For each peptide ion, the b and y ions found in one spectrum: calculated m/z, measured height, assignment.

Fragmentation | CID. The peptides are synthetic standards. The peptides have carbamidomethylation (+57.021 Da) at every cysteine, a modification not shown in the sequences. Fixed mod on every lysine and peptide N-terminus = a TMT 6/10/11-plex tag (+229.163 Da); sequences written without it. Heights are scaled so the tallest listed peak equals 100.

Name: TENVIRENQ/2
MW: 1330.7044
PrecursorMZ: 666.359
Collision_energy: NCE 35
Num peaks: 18
261.119 2 y2
331.218 8 b1
390.162 1 y3
460.260 26 b2
471.782 17 b6²⁺
536.303 15 b7²⁺
546.263 15 y4
574.303 23 b3
593.325 100 b8²⁺
659.347 35 y5
673.372 29 b4
758.416 9 y6
786.456 39 b5
872.458 29 y7
942.557 2 b6
1001.501 13 y8
1071.600 2 b7
1185.642 3 b8

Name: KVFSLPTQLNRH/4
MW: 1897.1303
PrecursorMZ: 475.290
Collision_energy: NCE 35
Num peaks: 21
156.077 4 y1
270.156 3 y4²⁺
289.159 1 y7³⁺
312.178 1 y2
326.854 1 y8³⁺
334.185 2 y5²⁺
343.752 1 b2²⁺
417.286 3 b3²⁺
426.221 16 y3
433.236 12 y7²⁺
437.910 1 y11³⁺
460.802 14 b4²⁺
517.344 100 b5²⁺
533.294 1 y9²⁺
539.305 24 y4
581.694 29 b11³⁺
587.428 4 b1
616.394 18 b7²⁺
667.363 10 y5
680.424 16 b8²⁺
768.411 3 y6

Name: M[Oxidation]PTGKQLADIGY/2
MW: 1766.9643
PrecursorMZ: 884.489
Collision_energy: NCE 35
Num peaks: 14
377.206 10 b1
559.326 3 b6²⁺
615.868 7 b7²⁺
651.335 15 y6
696.390 5 y11²⁺
708.900 100 b9²⁺
765.442 49 b10²⁺
779.393 1 y7
793.952 23 b11²⁺
989.585 2 b5
1117.644 1 b6
1193.673 4 y9
1294.720 1 y10
1391.773 27 y11

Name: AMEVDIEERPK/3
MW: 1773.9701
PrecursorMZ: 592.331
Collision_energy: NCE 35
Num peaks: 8
561.290 12 b3
607.851 9 y8²⁺
660.359 7 b4
737.892 9 y10²⁺
775.386 100 b5
888.470 7 b6
1017.512 21 b7
1146.555 5 b8

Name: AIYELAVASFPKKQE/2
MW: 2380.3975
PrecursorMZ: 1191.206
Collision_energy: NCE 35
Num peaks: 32
414.291 9 b2
577.355 13 b3
633.377 5 y3
661.398 3 y7²⁺
696.916 4 y8²⁺
706.397 50 b4
746.450 4 y9²⁺
781.969 4 y10²⁺
819.481 54 b5
838.511 7 y11²⁺
875.021 1 b12²⁺
890.518 92 b6
903.032 4 y12²⁺
984.564 6 y13²⁺
989.587 80 b7
990.635 30 y4
1041.106 7 y14²⁺
1053.650 13 b13²⁺
1060.624 62 b8
1087.688 100 y5
1117.679 36 b14²⁺
1147.656 16 b9
1234.756 32 y6
1321.788 64 y7
1391.777 6 b11
1392.825 83 y8
1491.894 34 y9
1562.931 30 y10
1676.015 12 y11
1749.035 3 b12
1805.057 8 y12
1968.121 8 y13

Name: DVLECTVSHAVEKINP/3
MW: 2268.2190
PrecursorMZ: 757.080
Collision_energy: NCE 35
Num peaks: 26
230.114 4 y2
345.197 12 b1
557.350 8 b3
568.835 8 y8²⁺
635.819 36 b9²⁺
661.885 4 y10²⁺
671.337 100 b10²⁺
686.392 16 b4
700.456 28 y4
712.409 8 y11²⁺
720.871 60 b11²⁺
785.393 28 b12²⁺
829.498 28 y5
846.423 8 b5
856.946 4 y13²⁺
928.567 36 y6
947.471 8 b6
963.022 8 y15²⁺
964.022 12 b13²⁺
999.604 32 y7
1020.564 12 b14²⁺
1046.539 16 b7
1077.585 4 b15²⁺
1133.571 20 b8
1136.662 4 y8
1223.695 4 y9

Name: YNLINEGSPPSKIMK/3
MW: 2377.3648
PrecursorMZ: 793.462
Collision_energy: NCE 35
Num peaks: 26
376.276 18 y1
393.234 4 b1
489.333 5 y4²⁺
507.316 14 y2
532.849 3 y5²⁺
581.375 8 y6²⁺
620.400 22 y3
629.901 100 y7²⁺
673.418 12 y8²⁺
701.928 24 y9²⁺
733.445 18 b4
766.450 9 y10²⁺
823.471 17 y11²⁺
847.488 8 b5
879.993 12 b12²⁺
936.555 12 y13²⁺
976.530 12 b6
977.658 7 y4
993.577 12 y14²⁺
1002.055 5 b14²⁺
1033.552 7 b7
1064.690 2 y5
1120.584 25 b8
1161.743 5 y6
1258.796 9 y7
1402.849 1 y9

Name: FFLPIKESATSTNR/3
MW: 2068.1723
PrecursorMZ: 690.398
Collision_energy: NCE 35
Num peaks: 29
289.162 2 y2
377.239 27 b1
390.210 4 y3
433.204 1 y8²⁺
477.242 5 y4
524.307 43 b2
578.289 10 y5
602.897 26 b6²⁺
611.833 24 y9²⁺
637.391 100 b3
649.326 10 y6
667.418 68 b7²⁺
710.934 25 b8²⁺
716.901 66 y11²⁺
734.444 3 b4
736.358 32 y7
746.452 30 b9²⁺
773.444 38 y12²⁺
796.976 21 b10²⁺
840.492 18 b11²⁺
846.978 43 y13²⁺
847.528 61 b5
865.401 20 y8
891.016 10 b12²⁺
948.038 64 b13²⁺
1204.786 2 b6
1222.659 11 y9
1335.743 1 y10
1432.796 6 y11

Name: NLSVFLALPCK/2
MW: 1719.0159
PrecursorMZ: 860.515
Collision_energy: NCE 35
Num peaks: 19
344.213 9 b1
376.276 10 y1
457.297 9 b2
536.306 3 y2
544.329 16 b3
632.370 2 y9²⁺
633.359 100 y3
643.398 20 b4
746.443 28 y4
790.466 26 b5
817.480 27 y5
903.550 28 b6
930.564 14 y6
974.587 52 b7
1077.633 24 y7
1087.671 40 b8
1176.701 6 y8
1263.733 9 y9
1376.817 3 y10

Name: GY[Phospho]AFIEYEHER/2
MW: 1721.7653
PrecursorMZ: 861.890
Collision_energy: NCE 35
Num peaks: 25
287.192 6 b1
304.162 8 y2
367.167 1 y5²⁺
431.688 2 y6²⁺
441.220 46 y3
488.230 4 y7²⁺
530.221 25 b2
561.764 5 y8²⁺
570.263 19 y4
597.283 1 y9²⁺
601.258 15 b3
710.313 20 b9²⁺
718.798 26 y10²⁺
733.326 100 y5
748.327 65 b4
774.834 45 b10²⁺
975.453 31 y7
990.453 77 b6
1122.521 16 y8
1153.517 18 b7
1193.559 19 y9
1282.559 48 b8
1419.618 6 b9
1436.588 6 y10
1548.661 30 b10

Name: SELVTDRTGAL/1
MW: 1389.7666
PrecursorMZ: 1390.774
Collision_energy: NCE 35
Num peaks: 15
446.245 21 b2
517.309 100 y5
559.329 35 b3
632.336 4 y6
658.397 37 b4
733.384 7 y7
759.445 15 b5
832.452 14 y8
874.472 96 b6
945.536 86 y9
1030.573 31 b7
1074.579 9 y10
1131.621 4 b8
1188.642 10 b9
1259.679 33 b10